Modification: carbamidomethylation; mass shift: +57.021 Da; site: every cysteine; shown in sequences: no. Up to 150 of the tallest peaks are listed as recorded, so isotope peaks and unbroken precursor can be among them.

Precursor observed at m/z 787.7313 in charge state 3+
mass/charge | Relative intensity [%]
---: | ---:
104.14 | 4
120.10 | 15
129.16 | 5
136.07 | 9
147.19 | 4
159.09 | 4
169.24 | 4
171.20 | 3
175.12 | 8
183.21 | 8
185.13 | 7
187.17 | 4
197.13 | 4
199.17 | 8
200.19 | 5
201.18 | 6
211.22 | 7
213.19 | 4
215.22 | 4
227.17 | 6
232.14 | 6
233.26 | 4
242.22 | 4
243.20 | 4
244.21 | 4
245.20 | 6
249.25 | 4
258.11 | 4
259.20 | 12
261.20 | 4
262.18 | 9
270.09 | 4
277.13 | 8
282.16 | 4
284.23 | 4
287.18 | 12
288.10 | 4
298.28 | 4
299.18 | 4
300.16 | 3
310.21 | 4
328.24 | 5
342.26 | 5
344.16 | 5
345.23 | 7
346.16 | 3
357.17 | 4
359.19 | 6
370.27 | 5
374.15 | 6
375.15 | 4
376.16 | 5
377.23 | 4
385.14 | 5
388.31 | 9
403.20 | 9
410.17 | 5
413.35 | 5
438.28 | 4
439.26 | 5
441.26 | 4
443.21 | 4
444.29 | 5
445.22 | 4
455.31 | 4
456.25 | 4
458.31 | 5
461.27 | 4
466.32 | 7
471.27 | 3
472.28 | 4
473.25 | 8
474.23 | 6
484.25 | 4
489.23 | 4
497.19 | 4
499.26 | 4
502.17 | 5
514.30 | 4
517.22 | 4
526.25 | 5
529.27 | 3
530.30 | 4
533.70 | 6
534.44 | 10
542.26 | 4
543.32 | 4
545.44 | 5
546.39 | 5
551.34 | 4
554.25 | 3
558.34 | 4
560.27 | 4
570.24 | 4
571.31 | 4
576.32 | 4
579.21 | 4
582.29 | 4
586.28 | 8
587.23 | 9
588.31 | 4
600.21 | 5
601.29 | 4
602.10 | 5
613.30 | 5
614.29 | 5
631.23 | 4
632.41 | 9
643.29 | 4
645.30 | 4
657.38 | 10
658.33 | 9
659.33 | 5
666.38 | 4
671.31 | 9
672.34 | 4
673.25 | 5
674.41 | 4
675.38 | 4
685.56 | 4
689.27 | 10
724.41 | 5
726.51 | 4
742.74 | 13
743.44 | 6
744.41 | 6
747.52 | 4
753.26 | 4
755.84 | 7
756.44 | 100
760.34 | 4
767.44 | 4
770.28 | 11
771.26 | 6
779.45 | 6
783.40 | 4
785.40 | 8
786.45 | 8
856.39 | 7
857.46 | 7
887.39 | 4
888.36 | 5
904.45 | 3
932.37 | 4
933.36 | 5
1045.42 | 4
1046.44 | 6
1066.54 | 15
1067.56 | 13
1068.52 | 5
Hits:
1. ASEDEVSAVFEMPLAQALQLGR | 0.98
Mods: none | Theoretical neutral mass: 2360.1682 Da | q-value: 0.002 | Measured neutral mass: 2360.172 Da
Annotation: 175.12 is y1, 232.14 is y2, 345.23 is y3, 473.25 is y4, 586.28 is y5, 657.38 is y6, 785.40 is y7, 1066.54 is y10, 159.09 is b2, 403.20 is b4, 631.23 is b6, 120.10 is Imm-F

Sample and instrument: Sampled organism(s): Salmonella phage SPN3US. The sample: material: cells; medium: M9CA medium with glucose. Proteins were subjected to digestion with trypsin. The experiment used Orbitrap Fusion Lumos as its mass spectrometer. Low-resolution MS/MS; allow 0.5 m/z on fragment masses.